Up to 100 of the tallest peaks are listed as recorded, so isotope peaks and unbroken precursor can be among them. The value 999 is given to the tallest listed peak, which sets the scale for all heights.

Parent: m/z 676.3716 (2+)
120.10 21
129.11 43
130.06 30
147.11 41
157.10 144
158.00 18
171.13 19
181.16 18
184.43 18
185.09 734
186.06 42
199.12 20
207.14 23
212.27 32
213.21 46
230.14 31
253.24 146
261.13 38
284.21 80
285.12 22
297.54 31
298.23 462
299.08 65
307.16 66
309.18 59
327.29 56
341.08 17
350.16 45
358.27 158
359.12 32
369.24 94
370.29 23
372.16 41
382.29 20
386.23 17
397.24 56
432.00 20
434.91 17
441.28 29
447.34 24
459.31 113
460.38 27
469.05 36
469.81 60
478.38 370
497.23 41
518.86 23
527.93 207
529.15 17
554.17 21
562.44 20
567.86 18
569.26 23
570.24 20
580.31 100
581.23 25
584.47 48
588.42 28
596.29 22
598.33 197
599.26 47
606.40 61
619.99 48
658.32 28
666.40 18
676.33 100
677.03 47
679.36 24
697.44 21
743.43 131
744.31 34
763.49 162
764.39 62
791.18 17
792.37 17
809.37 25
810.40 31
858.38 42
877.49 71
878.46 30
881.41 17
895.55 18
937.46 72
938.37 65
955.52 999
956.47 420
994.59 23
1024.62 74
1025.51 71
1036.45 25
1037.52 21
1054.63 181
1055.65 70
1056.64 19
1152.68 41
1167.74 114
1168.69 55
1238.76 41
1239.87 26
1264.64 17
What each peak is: y8 (955.52), b2 (185.09), b3 (298.23), y8 iso1 (956.47), y8 2+ (478.38), y9 2+ (527.93), y9 (1054.63), y3 (358.27), a2 (157.10), y6 (743.43), y10 (1167.74), y4 (459.31), a4 (369.24), y8-H2O (937.46), y9 iso1 (1055.65), y5 (606.40), b4 (397.24), y10 iso1 (1168.69), y1-H2O (129.11), y7 (858.38), y1 (147.11), y11 (1238.76), y2 (261.13), y6 iso1 (744.31), y3 iso1 (359.12), y4-H2O (441.28), y5-H2O (588.42), y4 iso1 (460.38), y11 iso1 (1239.87), b9 (994.59), Imm-F (120.10)
ID: IAIVPDHFTPNK
Reliability: almost certain
Elemental formula: C63H98N16O17; Monoisotopic mass: 1350.7296 Da; Error: -0.7 ppm; Backbone bonds with an ion: 11 of 11; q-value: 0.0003; Species: Ruminiclostridium cellulolyticum; Neutral mass: 1350.729 Da; Residues whose order the peaks leave open: none

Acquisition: Digestion protease: trypsin. The peptide ions were fragmented by HCD; the mass spectrometer was LTQ Orbitrap Elite. Fragment m/z values are accurate only to about 0.5.